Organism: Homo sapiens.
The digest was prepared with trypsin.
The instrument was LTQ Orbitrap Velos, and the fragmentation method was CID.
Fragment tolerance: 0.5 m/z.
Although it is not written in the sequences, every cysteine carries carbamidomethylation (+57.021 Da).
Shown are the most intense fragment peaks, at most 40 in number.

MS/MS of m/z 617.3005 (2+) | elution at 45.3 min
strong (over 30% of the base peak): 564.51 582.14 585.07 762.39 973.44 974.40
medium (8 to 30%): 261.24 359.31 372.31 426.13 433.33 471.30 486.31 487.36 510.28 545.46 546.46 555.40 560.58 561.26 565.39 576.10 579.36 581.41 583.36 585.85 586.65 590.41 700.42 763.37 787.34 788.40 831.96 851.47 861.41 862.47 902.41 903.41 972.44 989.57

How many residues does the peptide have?
Its length is 11 residues.

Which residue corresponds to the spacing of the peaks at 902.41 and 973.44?
The gap comes to 71.03. The residue that fits is alanine (A), residue mass 71.04.

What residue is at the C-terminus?
Lysine (K).

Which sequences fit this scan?
1) IM(ox)ADSGPIYDK(+8) (0.99)

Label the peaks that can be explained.
261.24: b2, 433.33: y3, 546.46: y4, 700.42: y6, 787.34: y7, 788.40: y7 M+1, 902.41: y8, 903.41: y8 M+1, 973.44: y9, 974.40: y9 M+1

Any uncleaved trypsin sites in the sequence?
Missed cleavages: none.

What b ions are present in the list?
b2.

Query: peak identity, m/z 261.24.
The signal at m/z 261.24 is annotated b2: the first 2 residues (IM), charge 1+.

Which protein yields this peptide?
Thrombospondin-1 (THBS1, P07996), residues 1131 to 1141.